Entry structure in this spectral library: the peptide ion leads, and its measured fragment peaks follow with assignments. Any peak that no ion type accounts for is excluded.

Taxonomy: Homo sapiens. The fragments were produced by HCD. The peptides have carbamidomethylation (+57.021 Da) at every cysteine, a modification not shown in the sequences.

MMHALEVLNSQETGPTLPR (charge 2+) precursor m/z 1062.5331
110.071 <307> <imm(H)> / 175.119 <68> <y1> / 181.108 <56> <HA-CO internal> / 209.103 <263> <HA internal>
255.144 <44> <y2-NH3> / 269.106 <57> <MH internal> / 272.171 <420> <y2> / 322.186 <83> <HAL internal>
340.143 <95> <MHA internal> / 382.136 <175> <b3-H2O> / 385.255 <104> <y3> / 400.146 <922> <b3>
443.188 <145> <a4> / 451.229 <139> <HALE internal> / 453.227 <75> <MHAL internal> / 471.183 <831> <b4>
556.271 <153> <a5> / 583.355 <201> <y5> / 584.267 <551> <b5> / 640.376 <305> <y6>
685.313 <80> <a6> / 713.308 <784> <b6> / 741.424 <334> <y7> / 784.380 <94> <a7>
812.377 <702> <b7> / 870.467 <172> <y8> / 922.484 <86> <y17-H2O++> / 922.978 <108> <y17-NH3++>
925.460 <332> <b8> / 931.490 <478> <y17++> / 998.523 <182> <y9> / 1039.506 <127> <b9>
1053.527 <120> <precursor-H2O++> / 1054.021 <239> <precursor-NH3++> / 1085.555 <430> <y10> / 1126.539 <72> <b10>
1182.575 <99> <y11-NH3> / 1199.598 <879> <y11> / 1295.661 <78> <y12-NH3> / 1312.682 <999> <y12>
1383.628 <79> <b12> / 1394.727 <57> <y13-NH3> / 1411.750 <642> <y13> / 1484.689 <48> <b13>
1522.793 <78> <y14-H2O> / 1523.763 <85> <y14-NH3> / 1540.791 <668> <y14> / 1636.843 <45> <y15-NH3>
1653.877 <579> <y15> / 1707.875 <39> <y16-NH3> / 1724.912 <367> <y16>
Assignment confidence: 99%

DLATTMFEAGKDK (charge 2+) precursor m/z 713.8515
129.103 <37> <y1-H2O> / 145.098 <28> <AT-CO internal> / 147.114 <35> <y1> / 173.093 <29> <AT internal>
185.094 <31> <TT-H2O internal> / 186.124 <25> <GK internal> / 201.125 <999> <a2> / 203.105 <23> <TT internal>
229.120 <833> <b2> / 262.142 <153> <y2> / 300.157 <379> <b3> / 383.197 <56> <b4-H2O>
390.236 <46> <y3> / 401.205 <134> <b4> / 447.257 <190> <y4> / 484.242 <199> <b5-H2O>
504.747 <43> <y9-H2O++> / 513.754 <106> <y9++> / 518.298 <248> <y5> / 555.268 <32> <y10-H2O++>
564.278 <188> <y10++> / 590.791 <122> <y11-H2O++> / 599.793 <426> <y11++> / 615.284 <33> <b6-H2O>
629.327 <46> <y6-H2O> / 647.337 <230> <y6> / 656.339 <35> <y12++> / 704.847 <109> <precursor-H2O++>
705.352 <174> <precursor-H2O++ isotope> / 794.406 <619> <y7> / 925.449 <472> <y8> / 1026.499 <639> <y9>
1127.546 <545> <y10> / 1180.580 <40> <y11-H2O> / 1198.589 <364> <y11>
Assignment confidence: 99%